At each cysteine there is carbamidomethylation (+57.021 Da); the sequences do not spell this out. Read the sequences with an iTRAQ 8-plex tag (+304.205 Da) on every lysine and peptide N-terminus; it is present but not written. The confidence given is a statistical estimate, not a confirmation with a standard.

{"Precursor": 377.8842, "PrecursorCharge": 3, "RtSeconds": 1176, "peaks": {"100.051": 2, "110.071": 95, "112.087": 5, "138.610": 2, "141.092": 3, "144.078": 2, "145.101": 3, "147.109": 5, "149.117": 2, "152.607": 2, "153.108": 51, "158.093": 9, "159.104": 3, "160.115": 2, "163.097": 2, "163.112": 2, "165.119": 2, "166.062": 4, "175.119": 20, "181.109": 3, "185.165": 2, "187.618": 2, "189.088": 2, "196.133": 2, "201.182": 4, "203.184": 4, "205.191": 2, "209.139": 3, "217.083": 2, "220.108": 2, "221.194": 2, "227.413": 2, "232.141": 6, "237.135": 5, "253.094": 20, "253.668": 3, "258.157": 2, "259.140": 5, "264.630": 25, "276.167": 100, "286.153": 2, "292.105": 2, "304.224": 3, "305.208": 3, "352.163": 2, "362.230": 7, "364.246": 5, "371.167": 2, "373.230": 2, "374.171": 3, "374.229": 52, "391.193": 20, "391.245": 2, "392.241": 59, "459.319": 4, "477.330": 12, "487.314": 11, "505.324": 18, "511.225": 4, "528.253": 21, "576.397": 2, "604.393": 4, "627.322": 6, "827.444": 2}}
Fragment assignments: immonium H at 110.071, immonium R-NH3 at 112.087, y1-NH3 at 158.093, y1 at 175.119, internal DT-CO at 189.088, internal VH-CO at 209.139, internal DT at 217.083, internal VH at 237.135, internal HD at 253.094, y2-H2O at 258.157, y2-NH3 at 259.140, y4^2 at 264.630, y2 at 276.167, internal VHD at 352.163, b4-H2O^2 at 362.230, a1 at 364.246, y3-NH3 at 374.171, y3 at 391.193, b1 at 392.241, a2 at 477.330, b2-H2O at 487.314, b2 at 505.324, y4-NH3 at 511.225, y4 at 528.253, a3 at 576.397, b3 at 604.393, y5 at 627.322
Possible identities: {"SLVHDTR": "very strong"}
Molecular formula: C41[13C]7H82N15[15N]O15 | Calculated mass: 1130.6351 Da | Error: -3.8 ppm | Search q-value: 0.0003 | Precursor neutral mass: 1130.631 Da

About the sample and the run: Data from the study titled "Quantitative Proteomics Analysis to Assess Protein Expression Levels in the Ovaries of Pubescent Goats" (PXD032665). Taxon: Capra hircus. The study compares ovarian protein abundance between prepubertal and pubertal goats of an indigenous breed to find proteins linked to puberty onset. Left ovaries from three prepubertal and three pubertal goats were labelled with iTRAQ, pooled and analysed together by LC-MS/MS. Conditions of this sample: strain: Anhui white goat; material: ovary; itraq mix: prepubertal and pubertal ovaries. Protease for the digest: trypsin. Spectra from Q Exactive HF.